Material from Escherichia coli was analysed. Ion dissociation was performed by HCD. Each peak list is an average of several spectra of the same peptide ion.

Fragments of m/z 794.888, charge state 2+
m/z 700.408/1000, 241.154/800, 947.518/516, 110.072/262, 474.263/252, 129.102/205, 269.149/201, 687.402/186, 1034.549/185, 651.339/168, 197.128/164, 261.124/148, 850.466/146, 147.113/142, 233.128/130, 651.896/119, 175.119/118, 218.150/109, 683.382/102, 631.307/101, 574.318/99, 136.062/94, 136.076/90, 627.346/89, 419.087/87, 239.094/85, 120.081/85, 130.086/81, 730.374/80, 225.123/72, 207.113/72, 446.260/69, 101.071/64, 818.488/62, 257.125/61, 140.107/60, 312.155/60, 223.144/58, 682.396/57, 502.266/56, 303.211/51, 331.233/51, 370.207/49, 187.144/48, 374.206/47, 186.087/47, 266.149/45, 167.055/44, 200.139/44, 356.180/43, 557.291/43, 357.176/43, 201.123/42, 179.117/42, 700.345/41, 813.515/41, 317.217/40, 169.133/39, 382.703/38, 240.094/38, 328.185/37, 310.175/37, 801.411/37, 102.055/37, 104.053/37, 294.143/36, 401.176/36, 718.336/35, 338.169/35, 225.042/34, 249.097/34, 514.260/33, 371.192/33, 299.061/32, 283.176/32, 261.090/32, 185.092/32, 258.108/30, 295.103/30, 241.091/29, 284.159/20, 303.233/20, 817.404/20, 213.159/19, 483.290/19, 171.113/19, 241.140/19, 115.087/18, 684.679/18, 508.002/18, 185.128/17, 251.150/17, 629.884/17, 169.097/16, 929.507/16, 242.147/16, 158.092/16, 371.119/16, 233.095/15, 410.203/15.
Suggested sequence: IM(ox)T(ph)LSPYLQEVAK [95%]
Elemental formula: C68H114N15O24PS | Cleavages seen: 10 of 12
What each peak is:
101.071	immonium Q
102.055	immonium E
104.053	immonium M
129.102	y(1)-H2O
130.086	y(1)-NH3
136.076	immonium Y
147.113	y(1)
197.128	b(2)-CH4SO
200.139	y(2)-H2O
201.123	y(2)-NH3
218.150	y(2)
233.128	a(2)
261.124	b(2)
317.217	y(3)
357.176	QEV internal
371.192	LQE internal
374.206	PYL internal
446.260	y(4)
474.263	y(8)++
502.266	PYLQ internal
557.291	y(5)-NH3
574.318	y(5)
631.307	PYLQE internal
687.402	y(6)
730.374	PYLQEV internal
850.466	y(7)
929.507	y(8)-H2O
947.518	y(8)
1034.549	y(9)